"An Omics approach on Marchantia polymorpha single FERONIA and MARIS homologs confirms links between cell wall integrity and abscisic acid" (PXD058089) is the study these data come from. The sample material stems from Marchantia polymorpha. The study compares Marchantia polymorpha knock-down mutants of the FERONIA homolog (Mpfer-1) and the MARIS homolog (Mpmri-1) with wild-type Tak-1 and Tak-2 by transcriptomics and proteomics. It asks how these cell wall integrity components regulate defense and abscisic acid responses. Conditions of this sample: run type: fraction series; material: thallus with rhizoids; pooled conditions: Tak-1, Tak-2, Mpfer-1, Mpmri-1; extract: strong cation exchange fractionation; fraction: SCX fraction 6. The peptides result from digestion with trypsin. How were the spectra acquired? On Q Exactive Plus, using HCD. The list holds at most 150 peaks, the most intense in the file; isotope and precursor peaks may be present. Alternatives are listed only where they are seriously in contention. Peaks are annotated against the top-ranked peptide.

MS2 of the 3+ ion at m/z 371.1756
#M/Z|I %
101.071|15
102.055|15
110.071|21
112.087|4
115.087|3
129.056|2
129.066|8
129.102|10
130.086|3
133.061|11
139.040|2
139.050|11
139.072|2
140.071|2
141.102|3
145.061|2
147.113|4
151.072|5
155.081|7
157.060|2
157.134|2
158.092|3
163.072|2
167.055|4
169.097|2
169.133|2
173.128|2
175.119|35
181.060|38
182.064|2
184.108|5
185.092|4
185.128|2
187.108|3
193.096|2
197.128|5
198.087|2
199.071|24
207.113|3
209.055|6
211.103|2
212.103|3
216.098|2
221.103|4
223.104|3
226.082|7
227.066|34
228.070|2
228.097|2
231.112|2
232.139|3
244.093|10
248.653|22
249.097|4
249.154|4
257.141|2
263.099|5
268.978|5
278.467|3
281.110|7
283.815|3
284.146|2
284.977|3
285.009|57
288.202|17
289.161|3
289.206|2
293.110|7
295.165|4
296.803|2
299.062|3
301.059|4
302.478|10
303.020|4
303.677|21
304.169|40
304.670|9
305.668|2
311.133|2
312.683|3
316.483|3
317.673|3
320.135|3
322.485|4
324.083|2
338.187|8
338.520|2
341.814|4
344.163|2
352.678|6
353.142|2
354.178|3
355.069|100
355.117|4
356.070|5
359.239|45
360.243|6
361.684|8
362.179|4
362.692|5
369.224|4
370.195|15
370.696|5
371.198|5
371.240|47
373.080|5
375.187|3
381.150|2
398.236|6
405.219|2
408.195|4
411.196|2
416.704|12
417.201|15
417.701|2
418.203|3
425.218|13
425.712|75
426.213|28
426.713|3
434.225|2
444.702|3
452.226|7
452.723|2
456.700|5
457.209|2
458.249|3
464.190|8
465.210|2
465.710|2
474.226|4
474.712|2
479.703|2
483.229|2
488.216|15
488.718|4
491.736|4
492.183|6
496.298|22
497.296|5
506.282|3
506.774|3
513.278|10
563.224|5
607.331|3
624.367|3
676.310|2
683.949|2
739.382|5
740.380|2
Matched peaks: y1 at 175.119, y2 at 288.202, y3 at 359.239, y4 at 496.298, y4^2 at 248.653, y5^2 at 312.683, y6 at 739.382, y7^2 at 434.225, y8^2 at 491.736, y1-NH3 at 158.092, y5-NH3 at 607.331, y5-NH3^2 at 304.169, y6-NH3^2 at 361.684, y7-H2O^2 at 425.218, y7-NH3^2 at 425.712, y8-NH3^2 at 483.229, b2-H2O at 227.066, a1 at 102.055, internal DQH at 381.150, Imm-Q at 101.071, Imm-H at 110.071, Imm-R-NH3 at 112.087, b2-H2O isotope at 228.070, y4^2 isotope at 249.154, y2 isotope at 289.206, y5-NH3^2 isotope at 304.670, y3 isotope at 360.243, y7-NH3^2 isotope at 426.213, y7-NH3^2 2nd isotope at 426.713, y6 isotope at 740.380
Leading candidate: EDQDQHAIR, 0.99
Chemical formula: C44H70N16O18; Precursor mass error: -0.4 ppm; Explained intensity: 37%; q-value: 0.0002; Measured neutral mass: 1110.505 Da